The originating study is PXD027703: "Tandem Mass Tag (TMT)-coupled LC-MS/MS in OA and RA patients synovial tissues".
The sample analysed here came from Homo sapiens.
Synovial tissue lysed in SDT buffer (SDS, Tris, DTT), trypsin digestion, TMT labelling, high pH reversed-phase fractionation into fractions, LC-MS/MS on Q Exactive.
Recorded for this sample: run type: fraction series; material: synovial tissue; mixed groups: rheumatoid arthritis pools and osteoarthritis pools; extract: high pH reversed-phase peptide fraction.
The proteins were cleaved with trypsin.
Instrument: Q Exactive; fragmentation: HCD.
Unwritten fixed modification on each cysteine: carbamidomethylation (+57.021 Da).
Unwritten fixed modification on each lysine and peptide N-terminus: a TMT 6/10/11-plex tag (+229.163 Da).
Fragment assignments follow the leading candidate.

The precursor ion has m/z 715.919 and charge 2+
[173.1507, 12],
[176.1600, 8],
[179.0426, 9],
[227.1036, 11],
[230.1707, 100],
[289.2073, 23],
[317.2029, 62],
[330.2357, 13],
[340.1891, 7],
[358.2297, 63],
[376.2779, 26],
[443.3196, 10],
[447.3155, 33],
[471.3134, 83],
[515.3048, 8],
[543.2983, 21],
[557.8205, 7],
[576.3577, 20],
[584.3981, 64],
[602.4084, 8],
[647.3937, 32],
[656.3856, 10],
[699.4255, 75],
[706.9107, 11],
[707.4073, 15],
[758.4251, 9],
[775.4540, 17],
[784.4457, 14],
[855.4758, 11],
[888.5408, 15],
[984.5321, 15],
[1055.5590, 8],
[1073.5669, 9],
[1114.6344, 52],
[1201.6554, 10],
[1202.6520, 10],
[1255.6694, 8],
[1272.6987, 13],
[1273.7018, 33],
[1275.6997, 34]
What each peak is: 376.2779 is y(1), 447.3155 is y(2), 576.3577 is y(3), 647.3937 is y(4), 775.4540 is y(5), 888.5408 is y(6), 1114.6344 is y(8), 557.8205 is y(8) 2+, 317.2029 is b(1), 543.2983 is b(3), 656.3856 is b(4), 784.4457 is b(5), 855.4758 is b(6), 984.5321 is b(7), 1055.5590 is b(8), 758.4251 is y(5)-NH3, 289.2073 is a(1), 515.3048 is a(3), 706.9107 is precursor-H2O 2+, 707.4073 is precursor-NH3 2+, 227.1036 is int. PE, 340.1891 is int. PEL, 230.1707 is whole tag
Top hit: SPELQAEAK (prob. 99%)
PTMs: only the fixed ones
Elemental formula: C57[13C]8H109N13[15N]2O20
Calculated monoisotopic mass: 1429.8182 Da
Bonds covered: 7 of 8
Precursor neutral mass: 1429.823 Da